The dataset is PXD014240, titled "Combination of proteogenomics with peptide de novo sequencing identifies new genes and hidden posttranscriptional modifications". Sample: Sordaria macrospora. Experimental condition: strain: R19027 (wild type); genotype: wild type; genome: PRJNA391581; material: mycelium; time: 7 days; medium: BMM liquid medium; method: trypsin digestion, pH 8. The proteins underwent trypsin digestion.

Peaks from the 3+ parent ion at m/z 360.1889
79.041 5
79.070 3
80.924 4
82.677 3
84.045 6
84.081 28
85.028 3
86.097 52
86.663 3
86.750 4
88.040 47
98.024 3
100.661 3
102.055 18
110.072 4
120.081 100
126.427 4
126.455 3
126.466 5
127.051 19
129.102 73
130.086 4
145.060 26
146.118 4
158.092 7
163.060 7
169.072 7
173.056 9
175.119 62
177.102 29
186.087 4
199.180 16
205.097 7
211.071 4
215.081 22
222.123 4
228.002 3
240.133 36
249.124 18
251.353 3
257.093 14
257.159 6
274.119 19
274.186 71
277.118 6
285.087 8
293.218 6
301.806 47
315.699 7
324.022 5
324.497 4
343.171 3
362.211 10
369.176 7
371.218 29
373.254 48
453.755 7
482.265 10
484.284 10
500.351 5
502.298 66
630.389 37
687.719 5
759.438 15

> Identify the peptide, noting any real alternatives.
DGFEKEVVR
Assignment confidence: confident, 99%

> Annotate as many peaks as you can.
imm E-H2O (84.05); imm K-NH3 (84.08); a1+ (88.04); imm E (102.06); imm F (120.08); a2+ (145.06); y1-NH3+ (158.09); b2+ (173.06); y1+ (175.12); internal-GF-CO (177.10); internal-GF (205.10); internal-FE-CO (249.12); y2-NH3+ (257.16); y2+ (274.19); internal-FE (277.12); y5++ (315.70); y6-H2O++ (371.22); y3+ (373.25); y7++ (453.76); y8++ (482.27); y4-H2O+ (484.28); y4+ (502.30); y5+ (630.39); y6+ (759.44)

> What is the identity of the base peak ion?
m/z 120.081 represents imm F, namely the immonium ion of phenylalanine.

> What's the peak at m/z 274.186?
m/z 274.186 is due to y2+, that is, the last 2 residues (VR), charge 1+.

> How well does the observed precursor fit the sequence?
Theory gives m/z 360.1891; the error is then -0.6 ppm.